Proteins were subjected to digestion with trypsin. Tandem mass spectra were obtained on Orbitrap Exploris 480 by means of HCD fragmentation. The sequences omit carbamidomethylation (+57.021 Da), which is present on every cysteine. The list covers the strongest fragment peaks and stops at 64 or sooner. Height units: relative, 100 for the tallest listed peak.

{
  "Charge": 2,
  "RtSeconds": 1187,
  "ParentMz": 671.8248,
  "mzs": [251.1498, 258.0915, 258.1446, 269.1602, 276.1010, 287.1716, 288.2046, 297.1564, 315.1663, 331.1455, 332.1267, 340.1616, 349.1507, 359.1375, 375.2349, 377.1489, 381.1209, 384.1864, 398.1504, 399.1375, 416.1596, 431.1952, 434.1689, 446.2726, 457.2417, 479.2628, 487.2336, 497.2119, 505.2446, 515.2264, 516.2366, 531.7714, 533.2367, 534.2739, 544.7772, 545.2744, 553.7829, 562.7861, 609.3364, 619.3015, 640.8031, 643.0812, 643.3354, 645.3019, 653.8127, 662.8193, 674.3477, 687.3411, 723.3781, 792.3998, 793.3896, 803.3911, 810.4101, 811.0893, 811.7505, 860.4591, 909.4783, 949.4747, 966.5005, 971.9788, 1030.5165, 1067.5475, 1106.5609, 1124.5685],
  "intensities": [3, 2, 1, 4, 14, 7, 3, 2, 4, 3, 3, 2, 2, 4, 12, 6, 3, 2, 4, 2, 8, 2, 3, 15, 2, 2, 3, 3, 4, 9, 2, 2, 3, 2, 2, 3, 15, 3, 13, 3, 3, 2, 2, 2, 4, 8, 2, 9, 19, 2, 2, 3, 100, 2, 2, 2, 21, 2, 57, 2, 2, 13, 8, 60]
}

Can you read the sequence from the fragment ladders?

Taking the precursor at m/z 671.8248 with its charge of 2+, we get a neutral mass of 1341.635 Da.

y series | from C-terminus | start H2O + H+ (19.018):
y2 288.2046: +269.1868 = a gap that could be L/I + R
y3 375.2349: +87.0303 = S
y4 446.2726: +71.0377 = A
y5 609.3364: +163.0638 = Y
y6 723.3781: +114.0417 = N
y7 810.4101: +87.0320 = S
y8 909.4783: +99.0682 = V
y9 966.5005: +57.0222 = G
y10 1067.5475: +101.0470 = T
y11 1124.5685: +57.0210 = G
Subtract the last y ion from the whole peptide (MH+): 218.07 = a gap that could be A + M(+15.99), or M + S

b ions, from the N-terminus, starting at a proton (1.007):
b 276.1010: +275.0937 = a gap that could be M(+15.99) + Q
b 377.1489: +101.0479 = T
b 434.1689: +57.0200 = G
b 533.2367: +99.0678 = V

Result: <218.07>GTGVSNYAS<269.1868>, incomplete where a mass is shown.

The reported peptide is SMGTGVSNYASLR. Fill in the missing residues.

218.07: SM, 218.073 by calculation
269.1868: LR, 269.185 by calculation
Its calculated mass is 1341.635 Da, and the precursor gives 1341.635.

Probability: 0.99
Peak identities:
258.0915,b3-H2O
258.1446,int(TGV)
276.1010,b3
288.2046,y2
315.1663,int(GTGV)
349.1507,int(NYA)
359.1375,b4-H2O
375.2349,y3
377.1489,b4
416.1596,b5-H2O
434.1689,b5
446.2726,y4
505.2446,a6
515.2264,b6-H2O
533.2367,b6
534.2739,y10^2
553.7829,y11-H2O^2
562.7861,y11^2
609.3364,y5
619.3015,y12-H2O^2
662.8193,p-H2O^2
723.3781,y6
792.3998,y7-H2O
793.3896,y7-NH3
810.4101,y7
909.4783,y8
949.4747,y9-NH3
966.5005,y9
1067.5475,y10
1106.5609,y11-H2O
1124.5685,y11